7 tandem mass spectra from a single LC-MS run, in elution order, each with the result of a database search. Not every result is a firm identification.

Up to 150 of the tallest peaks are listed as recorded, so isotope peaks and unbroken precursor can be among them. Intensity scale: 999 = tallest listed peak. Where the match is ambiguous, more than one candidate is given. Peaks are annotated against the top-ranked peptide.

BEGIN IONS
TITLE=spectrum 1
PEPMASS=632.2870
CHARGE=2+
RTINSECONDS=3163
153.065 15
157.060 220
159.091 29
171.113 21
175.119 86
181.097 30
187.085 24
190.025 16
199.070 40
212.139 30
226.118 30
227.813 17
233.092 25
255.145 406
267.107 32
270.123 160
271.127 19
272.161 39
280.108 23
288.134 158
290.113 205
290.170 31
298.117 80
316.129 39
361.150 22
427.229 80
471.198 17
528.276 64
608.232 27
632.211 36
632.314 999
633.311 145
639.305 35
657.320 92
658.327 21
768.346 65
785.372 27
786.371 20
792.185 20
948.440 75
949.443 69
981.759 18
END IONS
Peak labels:
290.170	y2 +E[Methyl]K
427.229	y3 +H
528.276	y4 +T
657.320	y5 +E
785.372	y6 +Q
948.440	y7 +Y
316.129	b2 +EW
272.161	y2-H2O
639.305	y5-H2O
768.346	y6-NH3
298.117	b2-H2O
288.134	a2
159.091	W immonium
658.327	y5 iso1
786.371	y6 iso1
949.443	y7 iso1
Suggested sequence: EWYQETHE[Methyl]K, 85%
Chemical formula: C57H78N14O19; Theoretical neutral mass: 1262.5568 Da; Bond coverage: 6 of 8; Source protein: Microtubule-associated protein 1B (Map1b, P14873); Location: 2427-2435; Protein's organism: Mus musculus; Order not shown by the fragments: E1-W2, E8-K9

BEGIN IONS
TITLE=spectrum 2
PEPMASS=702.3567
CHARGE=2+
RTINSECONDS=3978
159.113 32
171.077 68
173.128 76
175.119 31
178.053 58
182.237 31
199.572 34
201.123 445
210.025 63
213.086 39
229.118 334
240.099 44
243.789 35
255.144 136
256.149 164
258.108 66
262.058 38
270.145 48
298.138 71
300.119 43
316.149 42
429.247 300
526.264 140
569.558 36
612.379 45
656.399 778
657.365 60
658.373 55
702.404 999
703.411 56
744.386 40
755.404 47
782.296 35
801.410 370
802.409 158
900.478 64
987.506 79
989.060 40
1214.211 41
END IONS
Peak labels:
429.247	y5
657.365	y7 +IS[Formyl]
744.386	y8 +S
801.410	y9 +G
900.478	y10 +V
987.506	y11 +S
229.118	b2 +VE
316.149	b3 +S
526.264	y6-H2O
298.138	b3-H2O
201.123	a2
213.086	internal S[Formyl]P
802.409	y9 iso1
Suggested sequence: VESTSVGSIS[Formyl]PGGAK, 80%; VESTSVGS[Formyl]ISPGGAK, 10%
The fragments leave the site open.
Source protein: Band 4.1-like protein 3 (Epb41l3, Q9WV92); Location: 795-809; Protein's organism: Mus musculus

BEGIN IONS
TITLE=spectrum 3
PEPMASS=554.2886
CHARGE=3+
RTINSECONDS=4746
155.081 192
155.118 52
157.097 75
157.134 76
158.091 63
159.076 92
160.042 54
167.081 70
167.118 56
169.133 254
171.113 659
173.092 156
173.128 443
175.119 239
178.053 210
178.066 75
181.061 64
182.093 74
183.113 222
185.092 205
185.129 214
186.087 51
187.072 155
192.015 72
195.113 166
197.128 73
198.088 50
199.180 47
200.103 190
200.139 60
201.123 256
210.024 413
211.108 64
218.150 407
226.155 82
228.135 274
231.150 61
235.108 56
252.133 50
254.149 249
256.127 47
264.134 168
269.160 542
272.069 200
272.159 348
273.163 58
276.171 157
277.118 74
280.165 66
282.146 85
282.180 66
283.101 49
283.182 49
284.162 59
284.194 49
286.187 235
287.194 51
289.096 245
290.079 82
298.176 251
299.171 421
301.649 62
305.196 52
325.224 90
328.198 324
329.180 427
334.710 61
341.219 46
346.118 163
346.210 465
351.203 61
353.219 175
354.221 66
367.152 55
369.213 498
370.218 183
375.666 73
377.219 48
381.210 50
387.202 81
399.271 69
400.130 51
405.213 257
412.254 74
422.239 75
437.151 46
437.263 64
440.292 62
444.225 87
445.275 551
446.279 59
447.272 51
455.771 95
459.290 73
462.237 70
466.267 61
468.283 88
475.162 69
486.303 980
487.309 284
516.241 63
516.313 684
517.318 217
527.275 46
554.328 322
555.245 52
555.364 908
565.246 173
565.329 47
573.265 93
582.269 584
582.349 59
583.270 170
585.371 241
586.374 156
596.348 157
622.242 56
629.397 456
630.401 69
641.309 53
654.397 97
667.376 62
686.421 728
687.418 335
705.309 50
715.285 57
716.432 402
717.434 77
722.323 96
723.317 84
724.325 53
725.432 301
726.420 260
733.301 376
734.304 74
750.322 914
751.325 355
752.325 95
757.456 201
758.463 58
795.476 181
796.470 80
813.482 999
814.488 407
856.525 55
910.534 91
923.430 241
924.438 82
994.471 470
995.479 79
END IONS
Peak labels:
218.150	y2 +AK
346.210	y3 +Q
445.275	y4 +V
516.313	y5 +A
629.397	y6 +L
716.432	y7 +S
813.482	y8 +P
910.534	y9 +P
455.771	y9²⁺
462.237	y13³⁺
276.171	b2 +KF
405.213	b3 +E
565.246	b4 +C[Carbamidomethyl]
750.322	b6 +QG
375.666	b6²⁺
200.139	y2-H2O
201.123	y2-NH3
328.198	y3-H2O
329.180	y3-NH3
795.476	y8-H2O
387.202	b3-H2O
733.301	b6-NH3
367.152	b6-NH3²⁺
377.219	a3
252.133	internal GPP
254.149	internal SLA-H2O
264.134	internal PPS-H2O
272.159	internal SLA
280.165	internal PSL-H2O
282.146	internal PPS
298.176	internal PSL
299.171	internal AVQ
346.118	internal C[Carbamidomethyl]QG
369.213	internal PSLA
412.254	internal LAVQ
437.151	internal FEC[Carbamidomethyl]
466.267	internal PPSLA
468.283	internal PSLAV
475.162	internal EC[Carbamidomethyl]QG
273.163	internal SLA iso1
370.218	internal PSLA iso1
446.279	y4 iso1
517.318	y5 iso1
630.401	y6 iso1
717.434	y7 iso1
734.304	b6-NH3 iso1
751.325	b6 iso1
752.325	b6 iso2
814.488	y8 iso1
Suggested sequence: KFEC[Carbamidomethyl]QGPPSLAVQAK via the M+1 peak, 99%
Chemical formula: C73H118N20O22S; Theoretical neutral mass: 1658.8450 Da; Bond coverage: 11 of 14; Source protein: Slit homolog 1 protein (Slit1, Q80TR4); Location: 911-925; Protein's organism: Mus musculus; Order not shown by the fragments: K1-F2, Q5-G6, A14-K15

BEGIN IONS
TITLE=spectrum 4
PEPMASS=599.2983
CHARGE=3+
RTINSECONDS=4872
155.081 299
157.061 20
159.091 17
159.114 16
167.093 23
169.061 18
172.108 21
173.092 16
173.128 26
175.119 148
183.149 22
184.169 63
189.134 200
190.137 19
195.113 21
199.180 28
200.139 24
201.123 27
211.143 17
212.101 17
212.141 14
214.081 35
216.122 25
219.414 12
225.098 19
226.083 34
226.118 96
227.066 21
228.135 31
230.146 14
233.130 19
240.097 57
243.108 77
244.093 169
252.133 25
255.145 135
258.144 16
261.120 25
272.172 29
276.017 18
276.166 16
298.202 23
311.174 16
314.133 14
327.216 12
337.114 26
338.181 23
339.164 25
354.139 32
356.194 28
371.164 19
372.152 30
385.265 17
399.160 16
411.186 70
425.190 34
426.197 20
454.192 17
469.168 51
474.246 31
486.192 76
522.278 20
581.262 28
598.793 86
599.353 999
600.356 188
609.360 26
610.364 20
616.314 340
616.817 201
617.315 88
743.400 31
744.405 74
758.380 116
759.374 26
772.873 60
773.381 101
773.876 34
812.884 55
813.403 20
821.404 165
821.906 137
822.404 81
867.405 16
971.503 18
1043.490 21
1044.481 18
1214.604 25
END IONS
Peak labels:
189.134	y1 +R[Methyl]
758.380	y6
971.503	y8 +GR
616.314	y10²⁺ +PY
772.873	y13²⁺ +PTD
821.404	y14²⁺ +P
155.081	b2 +GP
252.133	b3 +P
172.108	y1-NH3
812.884	y14-NH3²⁺
314.133	internal PTD
411.186	internal PPTD
474.246	internal PYGR
190.137	y1 iso1
616.817	y10²⁺ iso1
617.315	y10²⁺ iso2
773.381	y13²⁺ iso1
773.876	y13²⁺ iso2
821.906	y14²⁺ iso1
822.404	y14²⁺ iso2
Suggested sequence: GPPPTDPYGRPPPYDR[Methyl], 25%; GPPPTDPYGRPPPYD[Methyl]R, 10%
The fragments leave the site open.

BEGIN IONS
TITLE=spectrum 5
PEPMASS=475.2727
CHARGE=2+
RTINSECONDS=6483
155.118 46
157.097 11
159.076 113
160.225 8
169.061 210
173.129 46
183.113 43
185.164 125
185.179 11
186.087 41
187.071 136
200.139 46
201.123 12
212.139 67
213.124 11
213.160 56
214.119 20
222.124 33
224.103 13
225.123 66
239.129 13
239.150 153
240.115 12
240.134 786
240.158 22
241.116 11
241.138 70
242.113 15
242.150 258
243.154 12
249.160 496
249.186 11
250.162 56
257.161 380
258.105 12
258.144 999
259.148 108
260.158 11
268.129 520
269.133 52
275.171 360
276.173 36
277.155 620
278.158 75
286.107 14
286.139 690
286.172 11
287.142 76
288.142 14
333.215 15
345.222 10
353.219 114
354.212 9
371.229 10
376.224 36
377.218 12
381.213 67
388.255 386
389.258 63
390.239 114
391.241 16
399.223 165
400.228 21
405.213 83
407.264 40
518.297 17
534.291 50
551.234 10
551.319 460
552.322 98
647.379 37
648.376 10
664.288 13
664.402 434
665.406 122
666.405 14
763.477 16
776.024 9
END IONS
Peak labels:
275.171	y2 +QK
388.255	y3 +L
551.319	y4 +Y
664.402	y5 +L
763.477	y6 +V
187.071	b2 +[Formyl]-GT
286.139	b3 +V
399.223	b4 +L
257.161	y2-H2O
371.229	y3-NH3
534.291	y4-NH3
647.379	y5-NH3
169.061	b2-H2O
268.129	b3-H2O
381.213	b4-H2O
159.076	a2
258.144	a3
173.129	internal TV-CO
183.113	internal TV-H2O
185.164	internal VL-CO
201.123	internal TV
213.160	internal VL
242.150	internal LQ
249.160	internal LY-CO
277.155	internal LY
376.224	internal VLY
390.239	internal LYL
405.213	internal YLQ
518.297	internal LYLQ
243.154	internal LQ iso1
250.162	internal LY-CO iso1
259.148	a3 iso1
269.133	b3-H2O iso1
276.173	y2 iso1
278.158	internal LY iso1
287.142	b3 iso1
288.142	b3 iso2
389.258	y3 iso1
391.241	internal LYL iso1
400.228	b4 iso1
552.322	y4 iso1
665.406	y5 iso1
666.405	y5 iso2
Suggested sequence: [Formyl]-GTVLYLQK, 80%; GT[Formyl]VLYLQK, 5%
The fragments leave the site open.
Source protein: PH and SEC7 domain-containing protein 3 (Psd3, Q2PFD7); Location: 810-817; Protein's organism: Mus musculus

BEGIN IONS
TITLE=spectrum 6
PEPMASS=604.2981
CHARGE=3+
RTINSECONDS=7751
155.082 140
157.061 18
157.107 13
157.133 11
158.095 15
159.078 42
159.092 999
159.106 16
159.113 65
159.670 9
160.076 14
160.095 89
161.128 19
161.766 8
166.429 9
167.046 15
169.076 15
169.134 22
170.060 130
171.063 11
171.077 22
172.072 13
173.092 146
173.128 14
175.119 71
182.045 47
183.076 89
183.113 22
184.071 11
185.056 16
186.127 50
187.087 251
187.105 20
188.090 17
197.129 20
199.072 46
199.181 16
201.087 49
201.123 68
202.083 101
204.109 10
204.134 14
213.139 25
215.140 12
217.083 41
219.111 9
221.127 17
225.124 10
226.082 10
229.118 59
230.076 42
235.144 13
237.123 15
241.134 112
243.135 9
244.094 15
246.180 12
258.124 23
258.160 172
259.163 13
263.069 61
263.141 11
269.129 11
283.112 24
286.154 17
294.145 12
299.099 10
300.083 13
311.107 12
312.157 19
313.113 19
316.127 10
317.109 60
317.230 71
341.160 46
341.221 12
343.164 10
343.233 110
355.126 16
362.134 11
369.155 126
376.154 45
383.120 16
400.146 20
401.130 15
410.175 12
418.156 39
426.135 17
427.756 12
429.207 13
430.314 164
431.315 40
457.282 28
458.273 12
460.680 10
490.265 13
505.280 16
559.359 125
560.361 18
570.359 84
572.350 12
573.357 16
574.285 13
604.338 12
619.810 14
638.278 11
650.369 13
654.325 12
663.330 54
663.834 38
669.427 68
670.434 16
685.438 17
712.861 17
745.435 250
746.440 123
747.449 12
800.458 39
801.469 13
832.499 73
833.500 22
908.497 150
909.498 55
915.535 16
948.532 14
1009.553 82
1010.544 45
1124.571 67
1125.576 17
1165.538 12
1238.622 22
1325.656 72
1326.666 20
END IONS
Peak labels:
317.230	y2 +R[Methyl]K
430.314	y3 +L
559.359	y4 +E
745.435	y5 +W
908.497	y6 +Y
1009.553	y7 +T
505.280	y7²⁺
1124.571	y8 +D
1238.622	y9 +N
619.810	y9²⁺
1325.656	y10 +S
663.330	y10²⁺
712.861	y11²⁺ +V
201.087	b2 +EA
654.325	y10-H2O²⁺
183.076	b2-H2O
369.155	b3-H2O
173.092	a2
184.071	internal SN-H2O
199.072	internal DT-H2O
202.083	internal SN
215.140	internal EL-CO
217.083	internal DT
225.124	internal EL-H2O
230.076	internal ND
243.135	internal EL
258.124	internal AW
258.160	internal WV-CO
286.154	internal WV
299.099	internal SND-H2O
316.127	internal WE
317.109	internal SND
418.156	internal SNDT
159.092	W immonium
259.163	internal WV-CO iso1
431.315	y3 iso1
560.361	y4 iso1
663.834	y10²⁺ iso1
746.440	y5 iso1
747.449	y5 iso2
909.498	y6 iso1
1125.576	y8 iso1
1326.666	y10 iso1
Suggested sequence: EAWVSNDTYWELR[Methyl]K, 80%; EAWVSNDTYWELRK[Methyl], 10%
The fragments leave the site open.
Source protein: Oxysterol-binding protein-related protein 6 (Osbpl6, Q8BXR9); Location: 933-946; Protein's organism: Mus musculus

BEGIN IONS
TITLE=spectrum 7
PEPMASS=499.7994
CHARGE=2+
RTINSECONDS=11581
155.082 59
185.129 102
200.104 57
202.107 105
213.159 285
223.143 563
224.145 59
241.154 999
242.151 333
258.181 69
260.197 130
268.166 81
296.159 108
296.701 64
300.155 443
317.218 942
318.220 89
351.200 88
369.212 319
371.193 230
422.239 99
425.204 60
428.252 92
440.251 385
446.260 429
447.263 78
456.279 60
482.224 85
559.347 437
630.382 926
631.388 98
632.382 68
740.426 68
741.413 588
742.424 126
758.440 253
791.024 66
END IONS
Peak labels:
260.197	y2 +LK
317.218	y3 +G
446.260	y4 +E
559.347	y5 +L
630.382	y6 +A
758.440	y7 +Q
241.154	b2 +[Formyl]-VL
369.212	b3 +Q
440.251	b4 +A
428.252	y4-H2O
740.426	y7-H2O
741.413	y7-NH3
223.143	b2-H2O
351.200	b3-H2O
422.239	b4-H2O
213.159	a2
185.129	internal AL
200.104	internal QA
242.151	internal LQ
300.155	internal LEG
371.193	internal ALEG
224.145	b2-H2O iso1
318.220	y3 iso1
447.263	y4 iso1
631.388	y6 iso1
Suggested sequence: [Formyl]-VLQALEGLK, 85%
Chemical formula: C45H79N11O14; Theoretical neutral mass: 997.5808 Da; Bond coverage: 6 of 8; Source protein: Small ribosomal subunit protein eS19 (Rps19, Q9CZX8); Location: 103-111; Protein's organism: Mus musculus; Order not shown by the fragments: V1-L2, L8-K9

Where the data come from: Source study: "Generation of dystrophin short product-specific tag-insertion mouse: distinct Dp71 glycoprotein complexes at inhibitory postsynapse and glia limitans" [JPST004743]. Species sampled: Mus musculus. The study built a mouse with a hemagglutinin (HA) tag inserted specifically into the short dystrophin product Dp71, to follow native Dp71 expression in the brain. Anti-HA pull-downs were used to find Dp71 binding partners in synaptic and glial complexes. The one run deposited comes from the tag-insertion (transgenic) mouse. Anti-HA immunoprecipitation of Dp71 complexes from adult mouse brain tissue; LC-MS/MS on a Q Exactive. Digest: trypsin. Recorded with HCD fragmentation (instrument: Q Exactive).